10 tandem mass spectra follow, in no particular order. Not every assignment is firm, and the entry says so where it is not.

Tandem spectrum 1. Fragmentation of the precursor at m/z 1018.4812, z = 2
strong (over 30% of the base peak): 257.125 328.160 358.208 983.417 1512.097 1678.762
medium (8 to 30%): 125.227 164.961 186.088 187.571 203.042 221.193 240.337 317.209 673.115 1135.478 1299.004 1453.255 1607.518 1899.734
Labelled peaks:
mz,ion
358.208,y3 +PNK
983.417,y8
186.088,b2 +AN
257.125,b3 +A
328.160,b4 +A
1678.762,b15
Suggested sequence: ANAAAYLQHLTYMDDPNK
ID confidence: 0.90
Not ruled out: none found

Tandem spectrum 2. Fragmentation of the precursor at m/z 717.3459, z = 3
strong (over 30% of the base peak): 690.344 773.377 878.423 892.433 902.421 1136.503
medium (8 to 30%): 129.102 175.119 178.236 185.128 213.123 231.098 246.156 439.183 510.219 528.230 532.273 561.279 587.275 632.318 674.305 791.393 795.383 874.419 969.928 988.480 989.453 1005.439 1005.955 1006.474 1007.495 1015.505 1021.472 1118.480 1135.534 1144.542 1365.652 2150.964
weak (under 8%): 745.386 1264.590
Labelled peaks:
mz,ion
175.119,y1 +R
532.273,y4 +LED
690.344,y6 +GT
791.393,y7 +T
878.423,y8 +S
1006.474,y9 +Q
1135.534,y10 +E
587.275,b5
674.305,b6 +S
773.377,b7 +V
902.421,b8 +E
1015.505,b9 +L
1144.542,b10 +E
988.480,y9-H2O
989.453,y9-NH3
1118.480,y10-NH3
745.386,a7
Suggested sequence: LRSDDSVELEQSTGTLEDR
ID confidence: 0.99
Not ruled out: none found

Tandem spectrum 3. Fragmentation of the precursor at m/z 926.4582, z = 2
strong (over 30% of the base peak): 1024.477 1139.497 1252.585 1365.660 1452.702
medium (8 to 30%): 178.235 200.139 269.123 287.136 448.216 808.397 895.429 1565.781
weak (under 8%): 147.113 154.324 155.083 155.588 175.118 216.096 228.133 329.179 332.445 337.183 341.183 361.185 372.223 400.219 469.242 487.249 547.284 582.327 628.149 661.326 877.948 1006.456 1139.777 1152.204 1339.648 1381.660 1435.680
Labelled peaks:
mz,ion
175.118,y1 +R
361.185,y3 +GE
448.216,y4 +S
547.284,y5 +V
661.326,y6 +N
808.397,y7 +F
895.429,y8 +S
1024.477,y9 +E
1139.497,y10 +D
1252.585,y11 +L
1365.660,y12 +L
1452.702,y13 +S
1565.781,y14 +I
287.136,b3 +ATN
400.219,b4 +I
487.249,b5 +S
1006.456,y9-H2O
1435.680,y13-NH3
155.083,b2-H2O
269.123,b3-H2O
469.242,b5-H2O
582.327,b6-H2O
372.223,a4
200.139,int(NI-CO)
228.133,int(NI)
Suggested sequence: ATNISLLDESFNVSGER
ID confidence: 0.99
Not ruled out: none found

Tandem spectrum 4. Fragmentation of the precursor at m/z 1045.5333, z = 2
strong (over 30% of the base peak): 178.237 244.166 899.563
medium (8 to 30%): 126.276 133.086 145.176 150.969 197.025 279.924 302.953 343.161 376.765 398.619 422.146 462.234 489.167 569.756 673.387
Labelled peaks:
mz,ion
244.166,y2 +PK
673.387,y7
899.563,y9 +II
343.161,b3 +LDN
422.146,int(NFC[Carbamidomethyl])
Suggested sequence: LDNFC[Carbamidomethyl]QNADIIITATGVPK
ID confidence: 0.60
Not ruled out: none found

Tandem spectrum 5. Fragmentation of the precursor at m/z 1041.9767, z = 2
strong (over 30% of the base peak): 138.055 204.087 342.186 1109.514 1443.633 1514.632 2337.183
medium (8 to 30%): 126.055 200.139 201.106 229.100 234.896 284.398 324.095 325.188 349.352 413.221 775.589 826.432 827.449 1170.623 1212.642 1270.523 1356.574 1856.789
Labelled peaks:
mz,ion
1109.514,y9
1356.574,y11 +SC[Carbamidomethyl]
1514.632,y13 +AS
325.188,b3 +NLP
200.139,a2
342.186,int(LPM)
413.221,int(PMLA)
Suggested sequence: NLPMLASSC[Carbamidomethyl]PGWVC[Carbamidomethyl]YAEK
ID confidence: 0.60
Not ruled out: none found

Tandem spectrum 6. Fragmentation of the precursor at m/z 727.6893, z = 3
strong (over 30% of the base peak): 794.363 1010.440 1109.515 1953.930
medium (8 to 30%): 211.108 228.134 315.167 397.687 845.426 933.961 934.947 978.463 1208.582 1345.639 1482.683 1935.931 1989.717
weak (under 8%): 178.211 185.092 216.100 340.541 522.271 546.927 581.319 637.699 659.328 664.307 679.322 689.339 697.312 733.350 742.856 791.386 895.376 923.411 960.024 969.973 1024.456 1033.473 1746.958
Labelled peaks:
mz,ion
697.312,y7
794.363,y8 +P
397.687,y8^2+
923.411,y9 +E
1010.440,y10 +S
1109.515,y11 +V
1208.582,y12 +V
1345.639,y13 +H
1482.683,y14 +H
791.386,y15^2+ +V
933.961,y18^2+ +PST
1953.930,y19 +S
228.134,b2 +VQ
315.167,b3 +S
1935.931,y19-H2O
211.108,b2-NH3
185.092,int(SP)
216.100,int(QS)
522.271,int(PSTVH)
659.328,int(PSTVHH)
Suggested sequence: VQSPSTVHHVVSEPSSSSSSR
ID confidence: 0.99
Not ruled out: none found

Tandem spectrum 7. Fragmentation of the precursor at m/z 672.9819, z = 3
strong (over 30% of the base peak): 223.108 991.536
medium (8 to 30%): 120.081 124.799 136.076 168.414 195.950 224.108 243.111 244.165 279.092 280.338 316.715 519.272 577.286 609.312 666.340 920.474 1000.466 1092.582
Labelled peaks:
mz,ion
244.165,y2 +PK
577.286,y4 +WM[Oxidation]
1000.466,y7 +PYY
223.108,a2
666.340,int(PGQHVF)
120.081,F immonium
136.076,Y immonium
Suggested sequence: SYPGQHVFTPYYWM[Oxidation]PK
ID confidence: 0.60
Not ruled out: none found

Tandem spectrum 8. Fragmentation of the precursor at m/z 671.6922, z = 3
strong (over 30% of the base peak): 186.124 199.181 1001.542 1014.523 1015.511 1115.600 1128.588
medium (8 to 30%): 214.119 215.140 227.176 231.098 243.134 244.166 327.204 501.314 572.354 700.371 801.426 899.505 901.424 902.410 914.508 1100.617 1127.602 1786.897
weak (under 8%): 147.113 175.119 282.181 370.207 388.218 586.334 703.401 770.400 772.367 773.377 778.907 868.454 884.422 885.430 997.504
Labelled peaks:
mz,ion
175.119,y1 +R
501.314,y4 +PTK
572.354,y5 +A
899.505,y8 +NNV
1014.523,y9 +D
1127.602,y10 +I
778.907,y14^2+
1786.897,y16 +TE
227.176,b2 +LL
327.204,y6-H2O^2+
997.504,y9-NH3
770.400,y14-NH3^2+
885.430,y16-NH3^2+
868.454,b8-H2O
199.181,a2
Suggested sequence: LLTELDNSIDNNVAPTKR
ID confidence: 0.90
Not ruled out: none found

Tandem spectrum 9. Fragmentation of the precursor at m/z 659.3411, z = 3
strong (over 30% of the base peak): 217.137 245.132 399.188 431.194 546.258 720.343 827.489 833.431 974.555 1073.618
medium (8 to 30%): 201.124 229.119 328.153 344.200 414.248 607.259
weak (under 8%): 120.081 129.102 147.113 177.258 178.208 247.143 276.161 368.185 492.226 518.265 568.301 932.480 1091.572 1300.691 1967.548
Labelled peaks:
mz,ion
147.113,y1 +K
276.161,y2 +E
492.226,y4 +TD
607.259,y5 +D
720.343,y6 +L
833.431,y7 +L
229.119,b2 +LD
129.102,y1-H2O
399.188,b4-H2O
201.124,a2
Suggested sequence: LDSTIENLGTVLLDTDEK
ID confidence: 0.90
Not ruled out: none found

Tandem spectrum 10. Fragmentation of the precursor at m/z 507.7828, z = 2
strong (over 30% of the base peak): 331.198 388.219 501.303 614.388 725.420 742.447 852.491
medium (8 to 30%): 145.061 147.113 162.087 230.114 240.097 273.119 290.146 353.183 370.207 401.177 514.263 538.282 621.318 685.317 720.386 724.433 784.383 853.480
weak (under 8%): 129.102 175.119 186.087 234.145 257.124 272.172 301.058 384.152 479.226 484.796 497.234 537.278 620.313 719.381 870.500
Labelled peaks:
mz,ion
147.113,y1 +K
234.145,y2 +S
331.198,y3 +P
388.219,y4 +G
501.303,y5 +L
614.388,y6 +I
742.447,y7 +Q
870.500,y8 +Q
145.061,b2 +SG
273.119,b3 +Q
401.177,b4 +Q
514.263,b5 +I
129.102,y1-H2O
370.207,y4-H2O
724.433,y7-H2O
725.420,y7-NH3
852.491,y8-H2O
853.480,y8-NH3
384.152,b4-NH3
497.234,b5-NH3
186.087,int(GQ)
257.124,int(QQ)
Suggested sequence: SGQQILGPSK
ID confidence: 0.99
Not ruled out: none found

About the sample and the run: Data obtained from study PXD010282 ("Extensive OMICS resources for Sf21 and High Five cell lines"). Organisms in this study: Spodoptera frugiperda and Trichoplusia ni. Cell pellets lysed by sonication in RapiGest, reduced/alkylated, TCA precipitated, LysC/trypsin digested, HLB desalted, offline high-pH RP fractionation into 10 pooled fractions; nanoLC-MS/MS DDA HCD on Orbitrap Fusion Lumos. Protein cleavage by trypsin. Processing: isotope clusters collapsed and converted to charge 1; other peaks left as measured.